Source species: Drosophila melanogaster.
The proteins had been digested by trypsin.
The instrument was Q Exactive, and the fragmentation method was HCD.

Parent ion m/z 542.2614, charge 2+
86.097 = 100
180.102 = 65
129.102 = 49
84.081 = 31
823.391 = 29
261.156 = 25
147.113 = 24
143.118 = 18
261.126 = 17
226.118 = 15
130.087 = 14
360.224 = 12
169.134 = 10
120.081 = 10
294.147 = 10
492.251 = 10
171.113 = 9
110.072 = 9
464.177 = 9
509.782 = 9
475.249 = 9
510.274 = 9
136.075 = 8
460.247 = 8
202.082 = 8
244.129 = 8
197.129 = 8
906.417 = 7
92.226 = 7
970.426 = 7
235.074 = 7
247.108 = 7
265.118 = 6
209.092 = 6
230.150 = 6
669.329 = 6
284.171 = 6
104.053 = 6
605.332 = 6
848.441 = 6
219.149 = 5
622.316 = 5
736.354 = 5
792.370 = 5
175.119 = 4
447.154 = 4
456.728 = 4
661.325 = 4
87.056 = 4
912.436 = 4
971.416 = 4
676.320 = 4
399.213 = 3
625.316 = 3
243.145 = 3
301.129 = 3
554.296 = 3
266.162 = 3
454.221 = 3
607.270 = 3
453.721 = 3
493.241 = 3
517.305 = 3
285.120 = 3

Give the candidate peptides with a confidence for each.
IM(+15.99)SNFDVNK
P(correct): 99%

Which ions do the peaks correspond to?
84.08 [Imm-K-NH3] | 86.10 [Imm-L/I] | 87.06 [Imm-N] | 104.05 [Imm-M] | 120.08 [Imm-F] | 129.10 [y1-H2O] | 130.09 [y1-NH3] | 147.11 [y1] | 197.13 [b2-CH4SO] | 243.15 [y2-H2O] | 244.13 [y2-NH3] | 261.13 [b2] | 261.16 [y2] | 360.22 [y3] | 464.18 [internal SNFD] | 475.25 [y4] | 622.32 [y5] | 736.35 [y6] | 823.39 [y7] | 970.43 [y8]

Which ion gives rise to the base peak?
The peak at m/z 86.097 is the ion Imm-L/I, which here means the immonium ion of leucine or isoleucine.

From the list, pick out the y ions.
y1, y2, y3, y4, y5, y6, y7 and y8.

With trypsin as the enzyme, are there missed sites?
No site was missed.